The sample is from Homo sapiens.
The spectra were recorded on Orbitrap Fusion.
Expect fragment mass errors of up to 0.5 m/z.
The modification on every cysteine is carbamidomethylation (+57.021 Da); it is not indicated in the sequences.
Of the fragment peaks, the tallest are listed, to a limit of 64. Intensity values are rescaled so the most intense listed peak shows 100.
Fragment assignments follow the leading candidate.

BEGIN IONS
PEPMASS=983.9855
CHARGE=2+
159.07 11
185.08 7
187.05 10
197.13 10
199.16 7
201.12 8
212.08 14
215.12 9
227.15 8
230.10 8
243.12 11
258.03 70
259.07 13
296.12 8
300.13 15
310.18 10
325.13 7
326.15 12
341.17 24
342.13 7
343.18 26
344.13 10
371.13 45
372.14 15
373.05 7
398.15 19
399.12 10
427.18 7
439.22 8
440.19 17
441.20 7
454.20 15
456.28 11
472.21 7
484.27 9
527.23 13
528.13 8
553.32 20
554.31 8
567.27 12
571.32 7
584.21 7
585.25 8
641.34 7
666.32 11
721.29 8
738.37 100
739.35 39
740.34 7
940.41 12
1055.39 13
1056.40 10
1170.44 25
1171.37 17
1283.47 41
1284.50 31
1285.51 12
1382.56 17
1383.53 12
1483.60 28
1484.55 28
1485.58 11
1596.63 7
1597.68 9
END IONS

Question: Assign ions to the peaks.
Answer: y2 +WK[Label:13C(6)15N(2)] at 341.17, y3 +W at 527.23, y4 +N at 641.34, y5 +P at 738.37, y7 +SD at 940.41, y8 +D at 1055.39, y9 +D at 1170.44, y10 +L at 1283.47, y11 +V at 1382.56, y12 +T at 1483.60, y13 +I at 1596.63, b3 +AGE at 258.03, b4 +I at 371.13, b5 +I at 484.27, b6 +T at 585.25, y5-NH3 at 721.29, b6-H2O at 567.27, b7-H2O at 666.32, a3 at 230.10, a4 at 343.18, a5 at 456.28, Imm-W at 159.07, b4+i at 372.14, y5+i at 739.35, y8+i at 1056.40, y9+i at 1171.37, y10+i at 1284.50, y11+i at 1383.53, y12+i at 1484.55

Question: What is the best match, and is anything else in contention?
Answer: AGEIITVLDDSDPNWWK[Label:13C(6)15N(2)] (0.99)